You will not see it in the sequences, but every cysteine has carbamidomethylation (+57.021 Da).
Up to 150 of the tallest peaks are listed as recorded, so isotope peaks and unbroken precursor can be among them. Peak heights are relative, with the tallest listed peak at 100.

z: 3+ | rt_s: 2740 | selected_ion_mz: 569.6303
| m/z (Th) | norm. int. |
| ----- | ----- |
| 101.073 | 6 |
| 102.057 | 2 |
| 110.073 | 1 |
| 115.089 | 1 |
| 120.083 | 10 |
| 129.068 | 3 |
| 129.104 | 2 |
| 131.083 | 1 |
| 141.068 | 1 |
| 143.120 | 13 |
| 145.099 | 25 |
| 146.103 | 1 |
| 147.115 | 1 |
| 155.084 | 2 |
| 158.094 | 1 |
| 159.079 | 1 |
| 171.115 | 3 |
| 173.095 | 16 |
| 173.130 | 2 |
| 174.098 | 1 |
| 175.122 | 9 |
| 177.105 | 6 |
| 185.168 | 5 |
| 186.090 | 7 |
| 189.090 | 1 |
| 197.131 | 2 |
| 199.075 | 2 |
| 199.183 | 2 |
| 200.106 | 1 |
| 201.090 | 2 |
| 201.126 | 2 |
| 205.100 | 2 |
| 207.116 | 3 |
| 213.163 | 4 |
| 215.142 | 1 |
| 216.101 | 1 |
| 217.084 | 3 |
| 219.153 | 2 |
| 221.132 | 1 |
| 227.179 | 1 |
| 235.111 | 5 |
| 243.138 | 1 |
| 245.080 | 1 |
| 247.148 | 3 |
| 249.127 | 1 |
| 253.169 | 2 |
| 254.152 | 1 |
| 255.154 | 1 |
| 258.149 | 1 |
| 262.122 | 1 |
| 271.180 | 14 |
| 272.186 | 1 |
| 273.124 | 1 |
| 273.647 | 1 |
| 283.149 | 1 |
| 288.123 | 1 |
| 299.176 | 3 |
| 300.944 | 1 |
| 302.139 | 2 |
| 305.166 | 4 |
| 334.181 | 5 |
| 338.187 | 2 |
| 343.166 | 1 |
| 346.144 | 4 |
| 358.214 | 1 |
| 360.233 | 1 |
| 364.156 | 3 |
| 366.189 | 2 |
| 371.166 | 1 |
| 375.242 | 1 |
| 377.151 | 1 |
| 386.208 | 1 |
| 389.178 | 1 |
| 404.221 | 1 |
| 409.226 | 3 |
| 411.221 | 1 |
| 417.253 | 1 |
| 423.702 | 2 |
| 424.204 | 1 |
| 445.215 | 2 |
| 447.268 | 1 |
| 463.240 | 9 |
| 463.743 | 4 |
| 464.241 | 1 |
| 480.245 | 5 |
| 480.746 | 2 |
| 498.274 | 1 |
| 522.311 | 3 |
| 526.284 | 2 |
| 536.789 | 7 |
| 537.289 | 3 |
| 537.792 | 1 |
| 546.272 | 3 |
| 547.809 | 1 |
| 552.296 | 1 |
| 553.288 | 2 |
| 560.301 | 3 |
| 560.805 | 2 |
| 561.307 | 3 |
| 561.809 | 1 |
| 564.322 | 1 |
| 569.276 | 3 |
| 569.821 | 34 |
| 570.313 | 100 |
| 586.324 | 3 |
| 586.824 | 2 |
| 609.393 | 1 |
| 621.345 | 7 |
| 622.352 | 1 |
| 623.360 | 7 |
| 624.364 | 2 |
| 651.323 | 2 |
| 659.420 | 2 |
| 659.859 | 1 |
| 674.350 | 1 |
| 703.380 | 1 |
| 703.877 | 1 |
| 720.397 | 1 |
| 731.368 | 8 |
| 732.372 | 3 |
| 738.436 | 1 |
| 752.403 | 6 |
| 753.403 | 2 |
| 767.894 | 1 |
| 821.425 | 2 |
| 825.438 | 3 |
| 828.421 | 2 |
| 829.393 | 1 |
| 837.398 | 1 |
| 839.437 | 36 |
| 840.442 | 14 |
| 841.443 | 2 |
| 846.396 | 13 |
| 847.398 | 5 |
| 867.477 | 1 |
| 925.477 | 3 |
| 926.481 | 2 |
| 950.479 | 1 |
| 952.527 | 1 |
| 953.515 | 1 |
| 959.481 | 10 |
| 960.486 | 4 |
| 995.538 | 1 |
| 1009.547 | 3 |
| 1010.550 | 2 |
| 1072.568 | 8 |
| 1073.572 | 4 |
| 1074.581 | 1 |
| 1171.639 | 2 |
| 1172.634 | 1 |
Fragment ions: y1 +R at 175.122, y2 +Y at 338.187, y3 +A at 409.226, y4++ +H at 273.647, y5 +Q at 674.350, y6 +G at 731.368, y6++ at 366.189, y7 +N(+0.98) at 846.396, y7++ at 423.702, y8 +I at 959.481, y8++ at 480.245, y9 +L at 1072.568, y9++ at 536.789, y10 +V at 1171.639, y10++ at 586.324, y11++ +F at 659.859, y12++ +S at 703.380, y13++ +E at 767.894, b2 +TA at 173.095, b3 +E at 302.139, y1-NH3 at 158.094, b2-H2O at 155.084, b4-H2O at 371.166, a2 at 145.099, internal AES at 288.123, internal SFV at 334.181, internal ESF-H2O at 346.144, internal FVL at 360.233, internal ESF at 364.156, internal SFVL at 447.268, immonium Q at 101.073, immonium E at 102.057, immonium H at 110.073, immonium F at 120.083, a2 iso1 at 146.103, b2 iso1 at 174.098, y7++ iso1 at 424.204, y8++ iso1 at 480.746, y9++ iso1 at 537.289, y9++ iso2 at 537.792, y10++ iso1 at 586.824, y12++ iso1 at 703.877, y6 iso1 at 732.372, y7 iso1 at 847.398, y8 iso1 at 960.486, y9 iso1 at 1073.572, y9 iso2 at 1074.581, y10 iso1 at 1172.634
Best hit: TAESFVLIN(+0.98)GQHAYR (confident)
Modifications: deamidation on N9
Explained intensity: 31%
Backbone bonds with an ion: 13 of 14
Source protein: D-alanine--D-alanyl carrier protein ligase (dltA, A0A1D2LZF9)
Organism: Brochothrix thermosphacta
Residues the ladder does not order: T1-A2

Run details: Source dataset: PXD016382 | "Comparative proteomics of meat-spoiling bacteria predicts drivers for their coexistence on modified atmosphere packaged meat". Experimental condition: material: bacterial cells; medium: meat simulation medium; time: exponential growth phase. Protease used: trypsin. MS/MS on Q Exactive HF-X, fragmentation by HCD.